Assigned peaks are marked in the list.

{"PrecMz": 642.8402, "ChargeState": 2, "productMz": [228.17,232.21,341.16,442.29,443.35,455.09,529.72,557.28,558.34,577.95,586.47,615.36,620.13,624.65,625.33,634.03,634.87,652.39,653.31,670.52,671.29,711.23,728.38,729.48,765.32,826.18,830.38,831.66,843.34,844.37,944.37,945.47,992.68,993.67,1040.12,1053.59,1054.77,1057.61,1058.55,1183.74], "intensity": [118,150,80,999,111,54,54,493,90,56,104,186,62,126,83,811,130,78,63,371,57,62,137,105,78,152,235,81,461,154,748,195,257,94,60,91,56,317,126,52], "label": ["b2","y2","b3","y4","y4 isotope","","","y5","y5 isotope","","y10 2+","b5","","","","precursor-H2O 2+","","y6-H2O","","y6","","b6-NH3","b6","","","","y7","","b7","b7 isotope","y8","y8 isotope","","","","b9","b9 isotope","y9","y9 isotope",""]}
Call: ININC[+57.0215]IDPLGR (0.99)
PTMs: carbamidomethylation on C5; Monoisotopic mass: 1283.6656 Da; Precursor mass error: +0.2 ppm; Share of listed intensity explained: 80%; Bond coverage: 8 of 10; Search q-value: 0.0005; Precursor neutral mass: 1283.666 Da; Stretches of unproven order: P8-L9, G10-R11

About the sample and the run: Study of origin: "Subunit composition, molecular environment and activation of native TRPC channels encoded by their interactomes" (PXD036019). Species in the dataset: Mus musculus and Rattus norvegicus. Proteins were cut into peptides with trypsin. Fragment m/z values are accurate only to about 0.5.